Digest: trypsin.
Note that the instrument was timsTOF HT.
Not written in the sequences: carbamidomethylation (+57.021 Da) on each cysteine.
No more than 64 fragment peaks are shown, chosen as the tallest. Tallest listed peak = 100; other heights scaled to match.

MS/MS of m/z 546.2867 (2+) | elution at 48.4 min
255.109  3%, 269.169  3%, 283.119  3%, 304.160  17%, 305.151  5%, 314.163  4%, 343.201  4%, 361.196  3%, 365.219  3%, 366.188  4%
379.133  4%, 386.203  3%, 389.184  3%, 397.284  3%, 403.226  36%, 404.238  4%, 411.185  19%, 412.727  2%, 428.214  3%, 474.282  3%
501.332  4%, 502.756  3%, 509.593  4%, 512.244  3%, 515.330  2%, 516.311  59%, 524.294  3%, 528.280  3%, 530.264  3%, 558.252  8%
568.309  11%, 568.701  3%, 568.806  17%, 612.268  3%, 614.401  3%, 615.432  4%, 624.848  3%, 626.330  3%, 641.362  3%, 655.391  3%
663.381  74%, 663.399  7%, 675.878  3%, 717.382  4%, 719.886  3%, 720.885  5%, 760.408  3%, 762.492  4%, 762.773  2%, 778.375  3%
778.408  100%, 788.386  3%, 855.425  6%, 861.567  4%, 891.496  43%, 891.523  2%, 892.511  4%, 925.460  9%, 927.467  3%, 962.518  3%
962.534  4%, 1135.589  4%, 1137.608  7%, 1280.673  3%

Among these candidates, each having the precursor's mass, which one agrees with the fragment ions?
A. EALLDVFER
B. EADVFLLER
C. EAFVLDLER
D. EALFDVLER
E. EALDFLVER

Option E. Count of matched b and y ions: 5 for A, 3 for B, 3 for C, 5 for D and 7 for E.

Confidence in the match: 99%
Peak assignments:
304.160,y(2)
386.203,y(3)-NH3
403.226,y(3)
411.185,b(4)-H2O
516.311,y(4)
558.252,b(5)-H2O
663.381,y(5)
760.408,y(6)-H2O
778.408,y(6)
891.496,y(7)
962.534,y(8)